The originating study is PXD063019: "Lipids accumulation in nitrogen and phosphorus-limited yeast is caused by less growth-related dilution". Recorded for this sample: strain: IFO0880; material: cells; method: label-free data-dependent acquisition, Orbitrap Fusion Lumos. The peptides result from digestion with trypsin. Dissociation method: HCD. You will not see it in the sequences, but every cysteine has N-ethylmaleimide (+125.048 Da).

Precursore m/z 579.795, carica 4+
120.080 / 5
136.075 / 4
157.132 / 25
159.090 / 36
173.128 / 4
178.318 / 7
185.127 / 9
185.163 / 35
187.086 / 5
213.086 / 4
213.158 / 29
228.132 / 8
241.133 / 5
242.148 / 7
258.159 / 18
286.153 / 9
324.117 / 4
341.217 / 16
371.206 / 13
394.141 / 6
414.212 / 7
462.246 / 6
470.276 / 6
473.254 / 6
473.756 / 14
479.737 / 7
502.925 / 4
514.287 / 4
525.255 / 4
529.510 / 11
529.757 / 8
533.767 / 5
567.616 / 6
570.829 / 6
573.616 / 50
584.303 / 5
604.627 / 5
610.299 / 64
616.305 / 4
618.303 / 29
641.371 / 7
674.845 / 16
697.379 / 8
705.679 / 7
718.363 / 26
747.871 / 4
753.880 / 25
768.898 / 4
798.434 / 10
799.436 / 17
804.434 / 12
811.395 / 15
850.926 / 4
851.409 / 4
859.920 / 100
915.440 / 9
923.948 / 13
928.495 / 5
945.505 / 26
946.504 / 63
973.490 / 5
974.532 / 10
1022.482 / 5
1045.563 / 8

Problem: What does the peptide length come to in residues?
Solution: Residues: 20.

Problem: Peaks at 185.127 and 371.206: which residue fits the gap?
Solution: Between the peaks lies a gap of 186.079, matching tryptophan (W), for which the residue mass is 186.079.

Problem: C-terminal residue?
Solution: R (arginine).

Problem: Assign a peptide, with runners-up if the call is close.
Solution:
  ALWVQPDASLGRPPHNDWTR [near certain]

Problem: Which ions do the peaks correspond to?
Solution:
ion	m/z
a_2	157.132
imm W	159.090
b_2	185.127
internal-PD	213.086
internal-VQ	228.132
y_2-H2O	258.159
internal-WV	286.153
b_3	371.206
internal-WVQ	414.212
y_3	462.246
b_4	470.276
y_13+++	502.925
y_18++++	533.767
y_15+++	573.616
y_16+++	616.305
y_10++	618.303
y_11++	674.845
y_12++	718.363
y_13++	753.880
b_15-H2O++	804.434
y_14++	811.395
y_15-H2O++	850.926
y_15-NH3++	851.409
y_15++	859.920
y_16-NH3++	915.440
y_16++	923.948
y_17++	973.490
y_8	1022.482
Likely interfering peptide: IVFTLDQPPK (2+, m/z 579.33): b_2 213.158, y_3 341.217, y_5 584.303, y_7 798.434, y_8 945.505